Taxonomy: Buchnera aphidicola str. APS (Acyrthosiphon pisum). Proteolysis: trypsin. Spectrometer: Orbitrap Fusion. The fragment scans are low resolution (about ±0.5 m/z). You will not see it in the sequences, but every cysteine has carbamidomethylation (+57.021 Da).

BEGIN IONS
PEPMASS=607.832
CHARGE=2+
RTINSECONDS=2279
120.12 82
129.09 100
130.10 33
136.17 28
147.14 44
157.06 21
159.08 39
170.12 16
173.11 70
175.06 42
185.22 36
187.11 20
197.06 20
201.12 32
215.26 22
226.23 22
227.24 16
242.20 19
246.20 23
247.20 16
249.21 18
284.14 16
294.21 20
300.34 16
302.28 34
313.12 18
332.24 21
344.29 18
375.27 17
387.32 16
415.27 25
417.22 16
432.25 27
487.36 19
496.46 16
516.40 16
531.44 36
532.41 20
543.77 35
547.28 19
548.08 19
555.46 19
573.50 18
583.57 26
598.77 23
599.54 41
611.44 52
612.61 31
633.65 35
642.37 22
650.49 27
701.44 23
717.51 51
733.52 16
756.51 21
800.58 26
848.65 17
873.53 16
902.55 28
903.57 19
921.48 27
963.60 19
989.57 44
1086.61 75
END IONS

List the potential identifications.
KPSFLSNFFK
Certainty: firm, 99%

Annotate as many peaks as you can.
  120.12 immonium F
  129.09 y_1-H2O
  147.14 y_1
  226.23 b_2
  294.21 y_2
  313.12 b_3
  432.25 a_4
  543.77 y_9 2+
  555.46 y_4 or b_5-H2O
  573.50 b_5
  598.77 precursor-H2O 2+
  642.37 y_5
  756.51 b_7-H2O
  902.55 y_7
  903.57 y_7 isotope
  921.48 b_8
  989.57 y_8
  1086.61 y_9

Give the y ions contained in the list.
y1, y2, y5, y7, y8 and y9.

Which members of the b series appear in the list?
b2, b3, b5 and b8.

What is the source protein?
Uncharacterized protein BU181 (BU181, P57278), residues 84 to 93.